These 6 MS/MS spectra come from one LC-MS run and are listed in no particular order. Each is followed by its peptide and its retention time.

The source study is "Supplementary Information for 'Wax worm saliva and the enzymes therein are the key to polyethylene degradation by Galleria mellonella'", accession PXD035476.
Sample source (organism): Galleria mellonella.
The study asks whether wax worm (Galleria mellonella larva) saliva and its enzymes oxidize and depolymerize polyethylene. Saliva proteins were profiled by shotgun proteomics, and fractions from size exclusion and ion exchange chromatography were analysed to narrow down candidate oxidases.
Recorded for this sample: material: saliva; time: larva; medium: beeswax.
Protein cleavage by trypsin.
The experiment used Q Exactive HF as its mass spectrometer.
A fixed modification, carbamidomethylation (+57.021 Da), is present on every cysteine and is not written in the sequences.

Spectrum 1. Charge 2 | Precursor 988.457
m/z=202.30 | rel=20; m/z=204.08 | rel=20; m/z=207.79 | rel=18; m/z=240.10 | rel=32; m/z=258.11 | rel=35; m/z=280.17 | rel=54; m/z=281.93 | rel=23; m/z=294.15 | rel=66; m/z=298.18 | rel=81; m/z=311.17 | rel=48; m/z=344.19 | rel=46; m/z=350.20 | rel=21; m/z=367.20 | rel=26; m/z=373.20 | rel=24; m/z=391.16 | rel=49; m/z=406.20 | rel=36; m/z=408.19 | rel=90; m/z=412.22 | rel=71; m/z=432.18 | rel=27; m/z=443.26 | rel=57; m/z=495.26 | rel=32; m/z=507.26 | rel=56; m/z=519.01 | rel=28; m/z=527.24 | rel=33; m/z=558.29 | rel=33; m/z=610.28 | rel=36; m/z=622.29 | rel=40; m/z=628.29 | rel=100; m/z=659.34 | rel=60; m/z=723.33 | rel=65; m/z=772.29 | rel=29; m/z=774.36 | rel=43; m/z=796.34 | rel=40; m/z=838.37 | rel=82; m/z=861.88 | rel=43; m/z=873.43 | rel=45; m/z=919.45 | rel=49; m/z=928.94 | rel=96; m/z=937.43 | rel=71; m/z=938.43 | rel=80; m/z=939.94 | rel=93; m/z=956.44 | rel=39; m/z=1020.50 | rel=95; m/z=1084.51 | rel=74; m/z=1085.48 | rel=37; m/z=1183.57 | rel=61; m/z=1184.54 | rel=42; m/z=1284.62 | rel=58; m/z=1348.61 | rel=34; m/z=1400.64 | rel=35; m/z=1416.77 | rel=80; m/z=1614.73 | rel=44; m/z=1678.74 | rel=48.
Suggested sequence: TPVNTDTYFVDTDVNM[Oxidation]K
Estimated confidence: 99%
Fragment assignments:
| m/z | ion |
|---|---|
| 280.17 | b3-H2O |
| 294.15 | y2 |
| 298.18 | b3 |
| 311.17 | internal PVN |
| 344.19 | y3-CH4SO |
| 391.16 | y3-NH3 |
| 408.19 | y3 |
| 412.22 | b4 |
| 443.26 | y4-CH4SO |
| 495.26 | b5-H2O |
| 507.26 | y4 |
| 558.29 | y5-CH4SO |
| 610.28 | b6-H2O |
| 622.29 | y5 |
| 628.29 | b6 |
| 659.34 | y6-CH4SO |
| 723.33 | y6 |
| 838.37 | y7 |
| 873.43 | y8-CH4SO |
| 937.43 | y8 |
| 938.43 | y8+i |
| 1020.50 | y9-CH4SO |
| 1084.51 | y9 |
| 1348.61 | y11 |
| 1614.73 | y14-CH4SO |
| 1678.74 | y14 |
Recorded at 36.5 min

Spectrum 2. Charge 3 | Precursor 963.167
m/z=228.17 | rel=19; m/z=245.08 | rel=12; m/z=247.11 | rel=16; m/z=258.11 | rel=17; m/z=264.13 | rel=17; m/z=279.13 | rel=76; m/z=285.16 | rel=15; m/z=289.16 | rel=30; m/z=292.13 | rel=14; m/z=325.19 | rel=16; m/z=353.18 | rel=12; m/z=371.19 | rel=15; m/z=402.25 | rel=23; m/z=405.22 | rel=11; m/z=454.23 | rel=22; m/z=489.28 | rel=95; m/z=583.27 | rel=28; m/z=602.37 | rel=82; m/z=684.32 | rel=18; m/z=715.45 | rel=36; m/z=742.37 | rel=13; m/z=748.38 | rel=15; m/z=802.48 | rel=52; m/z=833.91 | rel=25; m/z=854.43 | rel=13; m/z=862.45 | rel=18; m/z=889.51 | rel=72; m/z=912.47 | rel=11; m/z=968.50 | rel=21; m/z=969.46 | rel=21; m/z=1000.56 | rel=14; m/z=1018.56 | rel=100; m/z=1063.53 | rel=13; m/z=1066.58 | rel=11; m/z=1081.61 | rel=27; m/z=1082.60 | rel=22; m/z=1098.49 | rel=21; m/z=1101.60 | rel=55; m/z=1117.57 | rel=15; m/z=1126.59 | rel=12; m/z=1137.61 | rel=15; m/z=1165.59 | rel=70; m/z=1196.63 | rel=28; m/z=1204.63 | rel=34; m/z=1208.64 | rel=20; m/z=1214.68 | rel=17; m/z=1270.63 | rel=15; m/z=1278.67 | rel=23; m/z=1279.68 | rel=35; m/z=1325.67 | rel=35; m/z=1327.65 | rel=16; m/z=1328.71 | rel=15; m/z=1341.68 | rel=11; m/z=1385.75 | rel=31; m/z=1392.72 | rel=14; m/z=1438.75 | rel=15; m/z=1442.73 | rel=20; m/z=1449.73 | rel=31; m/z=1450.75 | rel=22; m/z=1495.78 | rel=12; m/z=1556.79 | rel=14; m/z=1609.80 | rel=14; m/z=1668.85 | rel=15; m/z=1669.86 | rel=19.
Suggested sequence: KVPLNEETGIDELGNLM[Oxidation]ESSILSLNR
Estimated confidence: 99%
Fragment assignments:
| m/z | ion |
|---|---|
| 228.17 | b2 |
| 245.08 | internal DE |
| 285.16 | internal LGN |
| 289.16 | y2 |
| 325.19 | internal PLN |
| 402.25 | y3 |
| 454.23 | internal PLNE |
| 489.28 | y4 |
| 583.27 | internal PLNEE |
| 602.37 | y5 |
| 684.32 | internal PLNEET |
| 715.45 | y6 |
| 748.38 | b14²⁺ |
| 802.48 | y7 |
| 889.51 | y8 |
| 968.50 | b9 |
| 1000.56 | y9-H2O |
| 1018.56 | y9 |
| 1101.60 | y10-CH4SO |
| 1165.59 | y10 |
| 1196.63 | b11 |
| 1214.68 | y11-CH4SO |
| 1278.67 | y11 |
| 1279.68 | y11+i |
| 1325.67 | b12 |
| 1385.75 | y13-CH4SO |
| 1392.72 | y12 |
| 1438.75 | b13 |
| 1449.73 | y13 |
| 1495.78 | b14 |
| 1609.80 | b15 |
Recorded at 60.1 min

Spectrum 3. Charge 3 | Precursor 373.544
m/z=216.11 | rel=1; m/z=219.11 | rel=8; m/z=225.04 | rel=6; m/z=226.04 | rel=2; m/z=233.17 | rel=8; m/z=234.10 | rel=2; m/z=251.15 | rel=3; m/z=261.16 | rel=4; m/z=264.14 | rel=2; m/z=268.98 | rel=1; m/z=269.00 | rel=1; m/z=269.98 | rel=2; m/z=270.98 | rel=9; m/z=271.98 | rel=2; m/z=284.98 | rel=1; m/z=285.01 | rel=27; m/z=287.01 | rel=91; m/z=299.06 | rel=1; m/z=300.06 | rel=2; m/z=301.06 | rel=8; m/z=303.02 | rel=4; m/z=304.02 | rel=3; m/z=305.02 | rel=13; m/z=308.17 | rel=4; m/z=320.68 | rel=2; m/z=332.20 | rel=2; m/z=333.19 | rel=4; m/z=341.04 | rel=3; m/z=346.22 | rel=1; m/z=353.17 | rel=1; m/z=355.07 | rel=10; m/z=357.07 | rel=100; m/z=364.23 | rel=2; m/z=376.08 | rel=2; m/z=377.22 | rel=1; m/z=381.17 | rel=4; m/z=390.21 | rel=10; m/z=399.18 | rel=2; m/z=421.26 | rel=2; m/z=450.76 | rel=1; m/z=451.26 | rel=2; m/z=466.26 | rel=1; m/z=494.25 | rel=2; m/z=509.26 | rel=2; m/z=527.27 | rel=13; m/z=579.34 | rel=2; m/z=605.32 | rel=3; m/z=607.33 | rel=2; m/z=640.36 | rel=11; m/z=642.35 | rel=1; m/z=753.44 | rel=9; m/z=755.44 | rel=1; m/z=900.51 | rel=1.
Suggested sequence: FAFLLHGWK
Estimated confidence: 99%
Fragment assignments:
| m/z | ion |
|---|---|
| 219.11 | b2 |
| 264.14 | y4²⁺ |
| 320.68 | y5²⁺ |
| 333.19 | y2 |
| 377.22 | y6²⁺ |
| 390.21 | y3 |
| 450.76 | y7²⁺ |
| 509.26 | y4-H2O |
| 527.27 | y4 |
| 640.36 | y5 |
| 753.44 | y6 |
| 900.51 | y7 |
Recorded at 45.4 min

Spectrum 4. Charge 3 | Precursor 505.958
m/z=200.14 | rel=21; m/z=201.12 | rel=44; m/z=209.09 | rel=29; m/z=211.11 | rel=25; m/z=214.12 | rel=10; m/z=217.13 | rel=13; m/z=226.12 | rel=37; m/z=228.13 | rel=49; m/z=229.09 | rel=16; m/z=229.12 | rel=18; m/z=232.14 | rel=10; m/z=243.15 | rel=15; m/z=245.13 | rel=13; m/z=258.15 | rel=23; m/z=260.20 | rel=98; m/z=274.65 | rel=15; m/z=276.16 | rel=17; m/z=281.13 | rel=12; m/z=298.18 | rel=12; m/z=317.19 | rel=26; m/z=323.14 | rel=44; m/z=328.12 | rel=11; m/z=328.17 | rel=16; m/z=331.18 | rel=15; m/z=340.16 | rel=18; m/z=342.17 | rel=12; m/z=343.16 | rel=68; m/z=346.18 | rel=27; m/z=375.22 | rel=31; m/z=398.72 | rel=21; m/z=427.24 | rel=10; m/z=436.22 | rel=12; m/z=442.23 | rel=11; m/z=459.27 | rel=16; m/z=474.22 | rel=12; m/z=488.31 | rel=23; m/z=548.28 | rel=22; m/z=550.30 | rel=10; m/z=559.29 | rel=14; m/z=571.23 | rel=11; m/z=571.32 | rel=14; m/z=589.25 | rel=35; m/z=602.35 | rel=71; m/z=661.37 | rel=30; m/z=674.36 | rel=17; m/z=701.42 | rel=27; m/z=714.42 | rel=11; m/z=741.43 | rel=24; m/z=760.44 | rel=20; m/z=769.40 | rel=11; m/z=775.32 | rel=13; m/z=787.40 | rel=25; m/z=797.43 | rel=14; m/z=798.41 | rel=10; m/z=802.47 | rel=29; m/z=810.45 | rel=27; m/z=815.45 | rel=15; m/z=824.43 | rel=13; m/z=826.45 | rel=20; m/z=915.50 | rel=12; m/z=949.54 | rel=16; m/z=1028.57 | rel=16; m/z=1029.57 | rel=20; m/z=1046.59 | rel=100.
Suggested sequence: LNNKPFTVNIDIK
Estimated confidence: 99%
Fragment assignments:
| m/z | ion |
|---|---|
| 200.14 | a2 |
| 201.12 | internal TV |
| 211.11 | b2-NH3 |
| 214.12 | internal VN |
| 217.13 | internal PF-CO |
| 228.13 | b2 |
| 229.09 | internal NN |
| 229.12 | internal ID |
| 243.15 | internal NK |
| 245.13 | internal PF |
| 260.20 | y2 |
| 328.17 | internal PFT-H2O |
| 343.16 | internal NID |
| 346.18 | internal PFT |
| 375.22 | y3 |
| 442.23 | internal VNID |
| 488.31 | y4 |
| 550.30 | b5-NH3 |
| 559.29 | internal PFTVN |
| 571.32 | b10²⁺ |
| 602.35 | y5 |
| 701.42 | y6 |
| 797.43 | b7-H2O |
| 798.41 | b7-NH3 |
| 802.47 | y7 |
| 815.45 | b7 |
| 949.54 | y8 |
| 1029.57 | y9-NH3 |
| 1046.59 | y9 |
Recorded at 29.1 min

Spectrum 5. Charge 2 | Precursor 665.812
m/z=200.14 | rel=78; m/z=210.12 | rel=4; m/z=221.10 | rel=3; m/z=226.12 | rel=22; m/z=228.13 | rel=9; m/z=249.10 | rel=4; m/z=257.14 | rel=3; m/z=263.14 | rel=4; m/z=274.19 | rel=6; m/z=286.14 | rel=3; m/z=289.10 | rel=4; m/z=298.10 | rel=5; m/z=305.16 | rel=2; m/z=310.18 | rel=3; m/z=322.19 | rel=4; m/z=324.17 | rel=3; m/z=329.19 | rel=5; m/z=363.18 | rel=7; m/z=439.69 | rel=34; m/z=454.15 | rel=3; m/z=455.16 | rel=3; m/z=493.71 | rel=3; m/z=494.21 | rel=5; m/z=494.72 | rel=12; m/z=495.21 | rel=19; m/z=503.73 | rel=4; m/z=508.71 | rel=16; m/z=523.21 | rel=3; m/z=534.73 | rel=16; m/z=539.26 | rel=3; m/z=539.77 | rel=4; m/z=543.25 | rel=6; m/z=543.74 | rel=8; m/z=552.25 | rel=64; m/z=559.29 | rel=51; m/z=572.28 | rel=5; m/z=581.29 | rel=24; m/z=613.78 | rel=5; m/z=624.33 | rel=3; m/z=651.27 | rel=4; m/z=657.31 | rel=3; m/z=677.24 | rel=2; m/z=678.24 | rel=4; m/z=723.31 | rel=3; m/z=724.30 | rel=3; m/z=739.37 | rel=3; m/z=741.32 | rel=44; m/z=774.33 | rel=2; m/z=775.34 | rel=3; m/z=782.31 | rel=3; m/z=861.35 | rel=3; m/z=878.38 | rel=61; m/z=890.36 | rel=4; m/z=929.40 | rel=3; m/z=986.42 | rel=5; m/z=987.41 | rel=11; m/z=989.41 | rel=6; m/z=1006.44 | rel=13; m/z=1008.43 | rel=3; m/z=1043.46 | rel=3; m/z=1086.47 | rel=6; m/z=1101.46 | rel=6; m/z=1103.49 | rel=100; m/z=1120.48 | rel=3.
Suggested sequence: NIPQHCGAMFR
Estimated confidence: 99%
Fragment assignments:
| m/z | ion |
|---|---|
| 200.14 | a2 |
| 210.12 | b2-H2O |
| 226.12 | internal PQ |
| 228.13 | b2 |
| 289.10 | internal CGA |
| 298.10 | internal HC |
| 305.16 | y2-NH3 |
| 322.19 | y2 |
| 363.18 | internal PQH |
| 495.21 | y8-NH3²⁺ |
| 503.73 | y8²⁺ |
| 523.21 | internal PQHC |
| 552.25 | y9²⁺ |
| 581.29 | y5 |
| 651.27 | internal PQHCGA |
| 741.32 | y6 |
| 861.35 | y7-NH3 |
| 989.41 | y8-NH3 |
| 1006.44 | y8 |
| 1086.47 | y9-NH3 |
| 1103.49 | y9 |
Recorded at 13.8 min

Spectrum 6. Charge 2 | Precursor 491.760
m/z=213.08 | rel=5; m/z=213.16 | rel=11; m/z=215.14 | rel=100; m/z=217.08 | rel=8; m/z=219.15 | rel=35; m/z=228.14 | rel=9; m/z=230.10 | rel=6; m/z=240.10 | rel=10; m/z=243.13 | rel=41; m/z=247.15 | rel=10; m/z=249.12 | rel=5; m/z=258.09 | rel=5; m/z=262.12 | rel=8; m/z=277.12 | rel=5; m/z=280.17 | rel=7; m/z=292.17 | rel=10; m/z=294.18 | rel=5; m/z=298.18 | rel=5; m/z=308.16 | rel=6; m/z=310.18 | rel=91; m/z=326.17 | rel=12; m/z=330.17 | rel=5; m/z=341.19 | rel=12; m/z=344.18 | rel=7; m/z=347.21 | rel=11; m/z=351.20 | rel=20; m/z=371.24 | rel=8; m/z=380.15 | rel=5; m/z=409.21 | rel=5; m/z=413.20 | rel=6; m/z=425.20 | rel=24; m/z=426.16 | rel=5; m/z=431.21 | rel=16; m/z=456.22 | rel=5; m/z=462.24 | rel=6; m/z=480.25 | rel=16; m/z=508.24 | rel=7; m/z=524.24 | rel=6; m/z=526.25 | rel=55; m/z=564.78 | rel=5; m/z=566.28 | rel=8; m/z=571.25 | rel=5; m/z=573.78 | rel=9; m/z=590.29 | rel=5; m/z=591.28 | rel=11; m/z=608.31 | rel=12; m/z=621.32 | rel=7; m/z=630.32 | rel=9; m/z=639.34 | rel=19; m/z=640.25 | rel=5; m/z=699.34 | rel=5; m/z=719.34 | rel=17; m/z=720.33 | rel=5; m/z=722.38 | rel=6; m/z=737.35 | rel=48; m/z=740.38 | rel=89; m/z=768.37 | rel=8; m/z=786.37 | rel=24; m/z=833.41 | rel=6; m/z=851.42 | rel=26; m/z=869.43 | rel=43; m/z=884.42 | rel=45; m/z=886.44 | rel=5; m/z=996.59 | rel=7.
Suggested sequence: IETITDYK
Estimated confidence: 99%
Fragment assignments:
| m/z | ion |
|---|---|
| 215.14 | a2 |
| 217.08 | internal TD |
| 243.13 | b2 |
| 292.17 | y2-H2O |
| 310.18 | y2 |
| 326.17 | b3-H2O |
| 330.17 | internal ITD |
| 344.18 | b3 |
| 380.15 | internal TDY |
| 425.20 | y3 |
| 431.21 | internal TITD |
| 508.24 | y4-H2O |
| 526.25 | y4 |
| 621.32 | y5-H2O |
| 639.34 | y5 |
| 722.38 | y6-H2O |
| 740.38 | y6 |
| 851.42 | y7-H2O |
| 869.43 | y7 |
Recorded at 18.4 min